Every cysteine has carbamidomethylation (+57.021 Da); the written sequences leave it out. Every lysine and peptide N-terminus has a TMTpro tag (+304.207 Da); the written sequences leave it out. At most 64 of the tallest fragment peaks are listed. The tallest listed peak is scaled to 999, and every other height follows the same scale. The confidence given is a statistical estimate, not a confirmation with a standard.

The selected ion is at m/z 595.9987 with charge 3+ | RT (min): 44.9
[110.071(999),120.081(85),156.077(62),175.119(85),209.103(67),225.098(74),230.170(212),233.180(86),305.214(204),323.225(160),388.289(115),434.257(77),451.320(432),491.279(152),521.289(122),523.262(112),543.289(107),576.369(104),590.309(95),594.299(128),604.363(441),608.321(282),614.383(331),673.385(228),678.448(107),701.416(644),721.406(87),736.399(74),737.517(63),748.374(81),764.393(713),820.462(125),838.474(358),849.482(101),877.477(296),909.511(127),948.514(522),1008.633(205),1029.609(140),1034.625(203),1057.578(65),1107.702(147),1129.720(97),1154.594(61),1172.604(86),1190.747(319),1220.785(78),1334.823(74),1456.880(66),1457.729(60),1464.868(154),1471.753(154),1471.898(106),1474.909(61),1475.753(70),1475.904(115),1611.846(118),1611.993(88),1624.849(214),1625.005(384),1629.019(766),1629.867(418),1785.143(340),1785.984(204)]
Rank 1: EGICIAHSYK
P(correct): 99%
Calculated mass: 1784.9740 Da
Precursor mass error: +0.1 ppm
Intensity explained: 49%
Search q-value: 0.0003
Source protein: Metabotropic glutamate receptor 5 (Grm5, P31424)
Protein positions: 237-246
Species: Rattus norvegicus
Neutral mass: 1784.974 Da
Labelled peaks:
imm. H	110.071
AH internal	209.103
HS internal	225.098
intact tag	305.214
b1	434.257
y1	451.320
b2	491.279
b7²⁺	543.289
a3	576.369
b3	604.363
y2	614.383
y3	701.416
a4	736.399
b4	764.393
y4-H2O	820.462
y4	838.474
a5	849.482
b5	877.477
y5	909.511
b6	948.514
b8-H2O	1154.594
b8	1172.604
p	1785.984

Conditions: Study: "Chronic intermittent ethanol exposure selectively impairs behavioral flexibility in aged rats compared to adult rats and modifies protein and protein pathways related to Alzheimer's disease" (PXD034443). This sample is of Rattus norvegicus origin. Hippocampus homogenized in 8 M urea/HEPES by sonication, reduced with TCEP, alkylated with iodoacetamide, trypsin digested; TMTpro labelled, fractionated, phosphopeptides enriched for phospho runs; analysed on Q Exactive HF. The sample: material: hippocampus; time: young adult (8 weeks old at start); tmt mix: ethanol gavage and water gavage rats; fraction: 15. Protein digestion was performed with trypsin. Which instrument? Q Exactive HF.